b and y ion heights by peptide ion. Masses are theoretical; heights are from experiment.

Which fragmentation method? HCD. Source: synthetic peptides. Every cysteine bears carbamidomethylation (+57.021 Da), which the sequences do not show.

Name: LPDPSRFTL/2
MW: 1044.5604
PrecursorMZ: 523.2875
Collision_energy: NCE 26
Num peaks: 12
132.102 30 y1
211.144 70 b2
326.171 120 b3
360.706 90 y6^2+
418.219 40 y7^2+
457.740 80 b8^2+
466.745 999 y8^2+
623.351 20 y5
720.404 529 y6
835.431 270 y7
914.473 20 b8
932.484 150 y8

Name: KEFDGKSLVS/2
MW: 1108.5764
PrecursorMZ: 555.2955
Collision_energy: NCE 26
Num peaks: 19
106.050 40 y1
205.118 290 y2
258.145 80 b2
318.202 10 y3
353.182 10 b6^2+
396.698 20 b7^2+
405.213 120 b3
453.240 230 b8^2+
502.774 999 b9^2+
520.240 240 b4
533.329 10 y5
577.262 80 b5
590.351 180 y6
705.357 330 b6
792.389 60 b7
852.446 450 y8
905.473 290 b8
981.489 360 y9
1004.541 30 b9

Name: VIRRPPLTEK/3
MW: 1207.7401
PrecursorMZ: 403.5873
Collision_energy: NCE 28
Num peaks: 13
147.113 190 y1
213.160 10 b2
263.185 70 b4^2+
276.155 20 y2
342.700 30 y6^2+
377.203 30 y3
416.779 100 b7^2+
467.303 240 b8^2+
490.287 90 y4
525.362 30 b4
531.825 999 b9^2+
587.340 30 y5
684.393 40 y6

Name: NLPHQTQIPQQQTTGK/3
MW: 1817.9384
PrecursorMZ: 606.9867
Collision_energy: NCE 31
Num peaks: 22
147.113 30 y1
204.134 40 y2
228.134 120 b2
305.182 30 y3
346.180 10 b6^2+
406.230 40 y4
410.209 100 b7^2+
444.233 709 y8^2+
462.246 20 b4
466.751 20 b8^2+
500.775 40 y9^2+
534.288 60 y5
590.305 40 b5
662.347 140 y6
691.352 60 b6
747.887 10 y13^2+
790.405 90 y7
796.413 130 y14^2+
819.411 410 b7
887.458 999 y8
932.495 190 b8
1000.542 30 y9

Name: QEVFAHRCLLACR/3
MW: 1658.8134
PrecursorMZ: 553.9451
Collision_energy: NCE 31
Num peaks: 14
175.119 250 y1
258.108 100 b2
335.150 20 y2
357.177 30 b3
406.187 100 y3
474.747 180 y7^2+
519.271 130 y4
543.276 509 y8^2+
578.795 699 y9^2+
632.355 40 y5
652.329 999 y10^2+
701.863 899 y11^2+
766.385 180 y12^2+
792.385 100 y6

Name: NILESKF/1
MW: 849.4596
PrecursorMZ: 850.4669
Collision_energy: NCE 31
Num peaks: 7
228.134 999 b2
294.181 310 y2
341.218 669 b3
381.213 390 y3
470.261 260 b4
510.256 250 y4
623.340 210 y5

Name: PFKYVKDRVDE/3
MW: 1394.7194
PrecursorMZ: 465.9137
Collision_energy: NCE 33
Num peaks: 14
148.060 105 y1
245.128 158 b2
263.087 105 y2
373.223 105 b3
381.193 53 y6^2+
512.259 210 y8^2+
518.257 210 y4
536.287 158 b4
576.306 579 y9^2+
633.284 841 y5
649.841 736 y10^2+
761.379 894 y6
860.447 683 y7
1023.511 999 y8

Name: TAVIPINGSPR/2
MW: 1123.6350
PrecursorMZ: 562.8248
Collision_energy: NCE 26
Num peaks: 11
173.092 140 b2
272.160 569 b3
370.706 230 y7^2+
385.245 110 b4
416.225 10 y4
427.248 100 y8^2+
530.268 30 y5
643.352 20 y6
740.405 999 y7
853.478 120 b9
952.557 60 y9

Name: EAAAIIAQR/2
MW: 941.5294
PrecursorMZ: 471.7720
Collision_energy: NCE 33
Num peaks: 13
175.119 250 y1
201.087 240 b2
272.124 160 b3
300.695 10 y5^2+
303.178 60 y2
343.161 80 b4
374.215 440 y3
456.245 20 b5
487.299 999 y4
600.383 569 y5
671.420 350 y6
742.457 310 y7
813.494 30 y8

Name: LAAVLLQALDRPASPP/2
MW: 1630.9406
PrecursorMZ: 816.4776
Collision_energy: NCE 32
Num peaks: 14
116.071 80 y1
185.128 110 b2
213.123 999 y2
256.166 410 b3
355.234 410 b4
468.318 250 b5
581.402 110 b6
624.346 140 y6
739.373 200 y7
852.457 450 y8
923.495 460 y9
1051.553 500 y10
1277.721 240 y12
1419.832 500 b14

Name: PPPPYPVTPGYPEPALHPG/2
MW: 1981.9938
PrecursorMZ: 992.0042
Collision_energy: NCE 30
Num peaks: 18
173.092 280 y2
195.113 170 b2
310.151 529 y3
552.282 140 b5
591.325 250 y6
817.420 160 y8
849.451 220 b8
894.951 999 y17^2+
905.962 430 b17^2+
943.478 420 y18^2+
1003.525 80 b10
1134.558 200 y11
1166.588 480 b11
1392.683 280 b13
1431.727 160 y14
1560.773 90 b15
1673.857 380 b16
1788.896 80 y17

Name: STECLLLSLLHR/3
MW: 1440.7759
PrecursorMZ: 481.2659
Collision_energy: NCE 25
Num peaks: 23
175.119 70 y1
189.087 330 b2
213.135 20 y3^2+
269.677 40 y4^2+
312.178 160 y2
313.193 120 y5^2+
318.130 20 b3
369.735 130 y6^2+
425.262 240 y3
426.277 110 y7^2+
478.160 30 b4
482.819 140 y8^2+
538.346 150 y4
562.834 460 y9^2+
591.244 70 b5
625.378 569 y5
627.355 999 y10^2+
677.879 150 y11^2+
704.328 60 b6
738.462 310 y6
817.412 20 b7
851.546 130 y7
964.630 50 y8